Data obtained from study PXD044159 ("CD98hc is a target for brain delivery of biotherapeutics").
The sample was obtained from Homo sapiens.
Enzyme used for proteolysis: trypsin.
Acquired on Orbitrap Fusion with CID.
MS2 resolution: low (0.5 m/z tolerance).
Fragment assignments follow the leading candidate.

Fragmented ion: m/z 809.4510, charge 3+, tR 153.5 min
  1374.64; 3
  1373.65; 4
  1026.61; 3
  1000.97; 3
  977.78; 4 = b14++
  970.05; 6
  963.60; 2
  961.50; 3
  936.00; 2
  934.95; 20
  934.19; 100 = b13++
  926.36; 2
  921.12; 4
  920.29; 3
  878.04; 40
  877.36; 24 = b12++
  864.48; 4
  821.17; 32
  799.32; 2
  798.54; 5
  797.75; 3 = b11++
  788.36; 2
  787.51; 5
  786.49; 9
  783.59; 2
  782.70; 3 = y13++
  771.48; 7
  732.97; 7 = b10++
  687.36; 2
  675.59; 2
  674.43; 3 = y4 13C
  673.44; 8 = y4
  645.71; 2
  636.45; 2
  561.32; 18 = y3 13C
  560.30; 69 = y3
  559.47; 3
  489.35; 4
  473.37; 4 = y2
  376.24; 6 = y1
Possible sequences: {"[TMT6plex]-FEK[TMT6plex]AMAVGATEC[Carbamidomethyl]ISPK[TMT6plex]": 0.98}
Chemical formula: C99[13C]12H183N22[15N]3O30S2; Calculated monoisotopic mass: 2425.3318 Da; Error: -0.2 ppm; Share of listed intensity explained: 58%; Bonds covered: 7 of 15; Protein match: All-trans-retinol dehydrogenase [NAD(+)] ADH7 (ADH7, P40394); Taxon: Homo sapiens; Precursor neutral mass: 2425.331 Da